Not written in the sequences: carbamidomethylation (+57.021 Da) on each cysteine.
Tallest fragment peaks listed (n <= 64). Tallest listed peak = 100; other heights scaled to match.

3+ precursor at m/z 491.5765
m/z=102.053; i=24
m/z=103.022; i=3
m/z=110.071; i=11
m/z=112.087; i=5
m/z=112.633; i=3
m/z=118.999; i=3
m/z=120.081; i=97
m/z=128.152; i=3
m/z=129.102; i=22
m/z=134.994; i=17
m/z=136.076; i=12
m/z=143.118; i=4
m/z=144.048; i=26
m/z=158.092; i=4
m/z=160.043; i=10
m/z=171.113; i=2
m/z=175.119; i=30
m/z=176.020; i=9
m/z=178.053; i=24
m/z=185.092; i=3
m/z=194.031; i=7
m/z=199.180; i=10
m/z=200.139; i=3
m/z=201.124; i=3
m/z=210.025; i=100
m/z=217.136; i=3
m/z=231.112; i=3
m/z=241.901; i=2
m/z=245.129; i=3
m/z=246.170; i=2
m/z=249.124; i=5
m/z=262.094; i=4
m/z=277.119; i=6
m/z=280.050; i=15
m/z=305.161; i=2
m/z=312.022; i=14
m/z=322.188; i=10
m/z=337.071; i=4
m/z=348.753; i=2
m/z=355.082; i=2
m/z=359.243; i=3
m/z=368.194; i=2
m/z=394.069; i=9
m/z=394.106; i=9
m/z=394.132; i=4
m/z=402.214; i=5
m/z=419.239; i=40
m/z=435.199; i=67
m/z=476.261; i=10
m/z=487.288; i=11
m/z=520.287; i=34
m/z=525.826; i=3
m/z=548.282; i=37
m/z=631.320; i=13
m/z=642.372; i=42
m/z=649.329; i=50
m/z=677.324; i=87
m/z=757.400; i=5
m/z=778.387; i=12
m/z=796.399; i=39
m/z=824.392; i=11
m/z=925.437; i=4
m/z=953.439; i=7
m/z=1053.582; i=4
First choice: RYDLEFETPFR
Match probability: 0.99
Molecular formula: C68H97N17O20; Theoretical neutral mass: 1471.7096 Da; Error: -1.3 ppm; Explained intensity: 57%; Bonds covered: 8 of 10; Order taken from the database: R1-D3
Peaks accounted for: 112.087 [immonium R-NH3], 120.081 [immonium F], 136.076 [immonium Y], 158.092 [y1-NH3], 175.119 [y1], 245.129 [int PF], 249.124 [int EF-CO], 277.119 [int EF], 305.161 [y2-NH3], 322.188 [y2], 402.214 [y3-NH3], 419.239 [y3], 435.199 [b3], 520.287 [y4], 548.282 [b4], 631.320 [y5-H2O], 649.329 [y5], 677.324 [b5], 778.387 [y6-H2O], 796.399 [y6], 824.392 [b6], 925.437 [y7], 953.439 [b7]

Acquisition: Sample origin: Schistosoma mansoni. Protease: trypsin.